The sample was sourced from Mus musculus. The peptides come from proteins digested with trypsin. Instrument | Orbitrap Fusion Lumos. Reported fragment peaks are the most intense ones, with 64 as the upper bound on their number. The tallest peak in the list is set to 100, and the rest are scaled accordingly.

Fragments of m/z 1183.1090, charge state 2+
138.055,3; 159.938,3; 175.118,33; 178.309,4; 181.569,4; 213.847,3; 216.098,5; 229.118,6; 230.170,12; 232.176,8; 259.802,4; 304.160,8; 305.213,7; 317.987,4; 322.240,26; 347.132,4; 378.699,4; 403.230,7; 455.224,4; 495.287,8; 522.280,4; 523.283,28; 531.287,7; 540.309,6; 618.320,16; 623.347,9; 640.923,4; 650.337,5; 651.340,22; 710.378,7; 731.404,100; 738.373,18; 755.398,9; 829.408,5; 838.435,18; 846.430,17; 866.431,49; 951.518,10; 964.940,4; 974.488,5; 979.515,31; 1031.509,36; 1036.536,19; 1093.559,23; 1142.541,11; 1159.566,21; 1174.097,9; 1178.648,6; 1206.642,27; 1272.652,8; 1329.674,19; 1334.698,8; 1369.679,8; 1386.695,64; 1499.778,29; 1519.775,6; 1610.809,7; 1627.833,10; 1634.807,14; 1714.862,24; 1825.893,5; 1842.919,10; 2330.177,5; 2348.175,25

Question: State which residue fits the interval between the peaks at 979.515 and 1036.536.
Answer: Gap of 57.021 observed, consistent with residue mass 57.021 for glycine (G).

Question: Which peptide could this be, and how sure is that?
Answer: [TMTpro]-W[Dioxidation]QSQLGGLQGQDLSQVER - high

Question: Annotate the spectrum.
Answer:
175.118 → y1
304.160 → y2
403.230 → y3
531.287 → y4
618.320 → y5
731.404 → y6
846.430 → y7
974.488 → y8
1031.509 → y9
1159.566 → y10
1272.652 → y11
1329.674 → y12
1386.695 → y13
1499.778 → y14
1627.833 → y15
1714.862 → y16
1842.919 → y17
523.283 → b1
651.340 → b2
738.373 → b3
866.431 → b4
979.515 → b5
1036.536 → b6
1093.559 → b7
1206.642 → b8
1334.698 → b9
1519.775 → b11
1634.807 → b12
829.408 → y7-NH3
1142.541 → y10-NH3
1369.679 → y13-NH3
1610.809 → y15-NH3
1825.893 → y17-NH3
495.287 → a1
623.347 → a2
710.378 → a3
838.435 → a4
951.518 → a5
1178.648 → a8
1174.097 → prec-H2O²⁺
216.098 → QS internal
229.118 → DL internal
305.213 → whole tag

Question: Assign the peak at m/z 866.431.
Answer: It is b4 at m/z 866.431: the first 4 residues (WQSQ), charge 1+.